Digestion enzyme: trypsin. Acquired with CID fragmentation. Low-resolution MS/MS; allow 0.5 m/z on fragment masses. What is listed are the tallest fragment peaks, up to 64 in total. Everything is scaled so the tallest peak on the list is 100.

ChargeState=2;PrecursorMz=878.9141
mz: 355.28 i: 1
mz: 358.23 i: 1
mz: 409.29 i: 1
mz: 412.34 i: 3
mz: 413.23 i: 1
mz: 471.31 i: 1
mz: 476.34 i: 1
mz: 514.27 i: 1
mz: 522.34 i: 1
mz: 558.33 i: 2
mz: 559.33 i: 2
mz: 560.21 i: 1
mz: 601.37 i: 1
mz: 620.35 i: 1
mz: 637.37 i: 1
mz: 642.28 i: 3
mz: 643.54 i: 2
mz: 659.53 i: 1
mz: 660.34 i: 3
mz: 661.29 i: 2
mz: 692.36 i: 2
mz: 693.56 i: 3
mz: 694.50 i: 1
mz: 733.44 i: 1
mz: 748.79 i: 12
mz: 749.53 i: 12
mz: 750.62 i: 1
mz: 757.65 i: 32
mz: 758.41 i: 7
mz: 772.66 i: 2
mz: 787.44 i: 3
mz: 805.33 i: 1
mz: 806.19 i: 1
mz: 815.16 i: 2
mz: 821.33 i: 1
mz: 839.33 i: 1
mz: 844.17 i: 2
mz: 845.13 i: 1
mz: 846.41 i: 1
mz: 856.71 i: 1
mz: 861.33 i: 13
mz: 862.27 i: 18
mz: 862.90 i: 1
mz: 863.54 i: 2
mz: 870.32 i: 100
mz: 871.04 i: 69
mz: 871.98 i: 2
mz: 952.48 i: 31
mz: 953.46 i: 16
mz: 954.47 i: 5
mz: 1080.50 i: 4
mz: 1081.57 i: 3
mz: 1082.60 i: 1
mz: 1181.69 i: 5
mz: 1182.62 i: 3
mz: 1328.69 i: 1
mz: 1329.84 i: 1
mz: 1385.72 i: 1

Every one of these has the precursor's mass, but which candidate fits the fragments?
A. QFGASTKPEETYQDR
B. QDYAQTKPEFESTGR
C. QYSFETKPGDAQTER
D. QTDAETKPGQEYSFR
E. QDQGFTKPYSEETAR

(E)
The b and y ions that match come to 2 for A, 3 for B, 2 for C, 3 for D and 11 for E.

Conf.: very strong
Fragment matches: parent-H2O²⁺ 870.32, y13²⁺ 757.65, y8 952.48, y8 iso1 953.46, y13-H2O²⁺ or y13-NH3²⁺ 748.79, y10 1181.69, y9 1080.50, y10 iso1 1182.62, y9 iso1 1081.57, y12²⁺ 693.56, b7-H2O 787.44, b4-NH3 412.34, b6-NH3 660.34, b5-NH3 559.33, b4-NH3 iso1 413.23